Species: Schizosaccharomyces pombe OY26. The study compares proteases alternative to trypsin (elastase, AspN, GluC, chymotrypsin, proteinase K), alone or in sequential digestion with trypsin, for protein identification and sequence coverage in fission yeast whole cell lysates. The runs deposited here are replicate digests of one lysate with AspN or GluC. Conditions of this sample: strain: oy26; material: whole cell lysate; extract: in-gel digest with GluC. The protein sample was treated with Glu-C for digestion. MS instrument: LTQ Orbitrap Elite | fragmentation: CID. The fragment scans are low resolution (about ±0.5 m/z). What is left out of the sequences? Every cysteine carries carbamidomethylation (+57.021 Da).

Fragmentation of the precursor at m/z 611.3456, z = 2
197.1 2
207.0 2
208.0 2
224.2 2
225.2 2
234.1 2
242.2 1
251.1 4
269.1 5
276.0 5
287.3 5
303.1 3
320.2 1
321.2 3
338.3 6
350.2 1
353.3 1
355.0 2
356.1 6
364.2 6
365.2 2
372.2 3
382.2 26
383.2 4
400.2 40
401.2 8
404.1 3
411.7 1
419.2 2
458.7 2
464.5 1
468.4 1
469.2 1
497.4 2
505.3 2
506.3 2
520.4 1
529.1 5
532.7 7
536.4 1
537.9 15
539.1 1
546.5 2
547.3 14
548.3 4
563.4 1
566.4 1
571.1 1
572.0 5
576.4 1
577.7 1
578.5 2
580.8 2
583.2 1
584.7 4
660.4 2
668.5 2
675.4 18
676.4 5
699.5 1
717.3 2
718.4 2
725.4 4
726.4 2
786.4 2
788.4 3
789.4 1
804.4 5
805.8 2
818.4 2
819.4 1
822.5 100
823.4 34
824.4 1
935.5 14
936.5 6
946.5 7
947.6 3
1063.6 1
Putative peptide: GTKLPGYTKKE
Confidence: almost certain, 99%
PTMs: none
Formula: C55H92N14O17
Calculated mass: 1220.6765 Da
Cleavages seen: 7 of 10
From protein: Protein arg11, mitochondrial (arg11, P31318)
Protein positions: 608-618
Residues whose order the peaks leave open: G1-K3, G6-Y7
Peak identities: y7+ = 822.5, b4+ = 400.2, y7+ iso1 = 823.4, b4-H2O+ = 382.2, b10++ = 537.9, y8+ = 935.5, b4+ iso1 = 401.2, b9+ = 946.5, y8+ iso1 = 936.5, b3+ = 287.3, y7-H2O+ = 804.4, b3-H2O+ = 269.1, y6+ = 725.4, y3+ = 404.1, a4+ = 372.2, b9+ iso1 = 947.6, b7+ = 717.3, y4+ = 505.3, y6+ iso1 = 726.4